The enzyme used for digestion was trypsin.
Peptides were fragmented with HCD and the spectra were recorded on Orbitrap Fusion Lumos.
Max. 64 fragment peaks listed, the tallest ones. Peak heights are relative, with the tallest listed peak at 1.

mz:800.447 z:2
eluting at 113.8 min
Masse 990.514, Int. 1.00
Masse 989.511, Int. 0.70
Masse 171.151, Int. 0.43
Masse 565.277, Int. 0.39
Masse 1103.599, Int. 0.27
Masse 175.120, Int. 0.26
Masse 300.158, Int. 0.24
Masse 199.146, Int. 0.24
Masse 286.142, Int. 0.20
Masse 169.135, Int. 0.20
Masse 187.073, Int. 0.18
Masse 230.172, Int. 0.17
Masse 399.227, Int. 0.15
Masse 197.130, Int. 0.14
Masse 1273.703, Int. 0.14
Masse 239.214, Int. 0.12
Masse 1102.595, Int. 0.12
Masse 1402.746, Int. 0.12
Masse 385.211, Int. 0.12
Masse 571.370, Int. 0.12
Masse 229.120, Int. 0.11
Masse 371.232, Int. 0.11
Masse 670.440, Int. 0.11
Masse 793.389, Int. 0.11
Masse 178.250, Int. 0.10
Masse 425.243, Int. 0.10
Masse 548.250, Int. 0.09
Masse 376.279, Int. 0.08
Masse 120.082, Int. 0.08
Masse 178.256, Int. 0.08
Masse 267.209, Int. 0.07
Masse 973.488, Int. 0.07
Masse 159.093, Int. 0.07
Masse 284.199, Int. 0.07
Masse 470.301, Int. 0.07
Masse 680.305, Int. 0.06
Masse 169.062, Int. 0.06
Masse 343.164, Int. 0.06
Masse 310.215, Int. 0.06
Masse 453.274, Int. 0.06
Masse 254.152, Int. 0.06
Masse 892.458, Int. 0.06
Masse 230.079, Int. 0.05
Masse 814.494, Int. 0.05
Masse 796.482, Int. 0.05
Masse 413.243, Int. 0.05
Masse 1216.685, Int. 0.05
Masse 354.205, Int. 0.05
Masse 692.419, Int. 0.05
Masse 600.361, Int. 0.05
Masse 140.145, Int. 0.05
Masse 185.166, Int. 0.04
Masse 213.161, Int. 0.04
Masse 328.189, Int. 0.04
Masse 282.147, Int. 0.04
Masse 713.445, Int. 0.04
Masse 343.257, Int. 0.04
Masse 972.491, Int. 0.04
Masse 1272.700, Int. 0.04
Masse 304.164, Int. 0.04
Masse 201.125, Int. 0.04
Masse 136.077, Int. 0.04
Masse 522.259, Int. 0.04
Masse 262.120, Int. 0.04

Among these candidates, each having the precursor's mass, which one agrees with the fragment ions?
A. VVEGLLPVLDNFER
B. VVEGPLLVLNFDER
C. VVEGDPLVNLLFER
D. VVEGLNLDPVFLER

VVEGLLPVLDNFER, labeled A.

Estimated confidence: 99%
Peak annotations:
y8	989.511
a2	171.151
y4	565.277
y1	175.120
internal-EGL	300.158
b2	199.146
internal-VEG	286.142
internal-VEGL	399.227
y9	1102.595
b4	385.211
y6	793.389
internal-PVLD	425.243
y4-NH3	548.250
imm. F	120.082
internal-GLL	284.199
y5	680.305
internal-LDN	343.164
internal-LPV	310.215
y7	892.458
internal-EGLL	413.243
b3	328.189
internal-EGL-H2O	282.147
y8-NH3	972.491
y11	1272.700
y2	304.164